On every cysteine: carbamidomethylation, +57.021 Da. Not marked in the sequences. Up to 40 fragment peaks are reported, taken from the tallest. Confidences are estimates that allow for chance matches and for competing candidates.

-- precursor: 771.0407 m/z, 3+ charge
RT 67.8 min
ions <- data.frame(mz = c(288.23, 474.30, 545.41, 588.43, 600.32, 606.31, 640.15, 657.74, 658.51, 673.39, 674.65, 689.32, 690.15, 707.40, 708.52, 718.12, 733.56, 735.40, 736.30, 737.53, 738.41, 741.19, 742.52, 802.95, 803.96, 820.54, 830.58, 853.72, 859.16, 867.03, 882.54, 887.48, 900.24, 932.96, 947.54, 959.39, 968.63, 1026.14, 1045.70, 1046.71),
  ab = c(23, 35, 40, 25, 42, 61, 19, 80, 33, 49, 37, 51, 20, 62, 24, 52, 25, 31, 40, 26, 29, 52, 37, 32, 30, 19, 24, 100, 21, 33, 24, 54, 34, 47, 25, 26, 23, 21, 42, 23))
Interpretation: KYVYLYEAETSSGITGTADSR
Confidence in the match: fairly high
Alternative assignments: -
Mods: none | Calculated mass: 2310.1016 Da | Error: -0.6 ppm | Matched intensity: 33% | Cleavages seen: 6 of 20 | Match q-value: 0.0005 | From protein: Apolipoprotein B (APOB, A0A8V0XV56)
Fragment ions: 606.31 y6, 707.40 y7, 820.54 y8, 741.19 y15(2+), 830.58 b6, 674.65 b11(2+), 718.12 b12(2+), 802.95 b14(2+), 853.72 b15(2+), 947.54 y10-NH3, 708.52 y7 iso1

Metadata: The sample derives from Gallus gallus. The sample: strain: Lohmann Tradition laying hens; material: egg vitelline membrane; time: 28 days storage; treatment: storage at 20 °C. Enzymatic digestion was performed using trypsin. Instrument for these spectra: LTQ Orbitrap Velos. Low-resolution MS/MS; allow 0.5 m/z on fragment masses.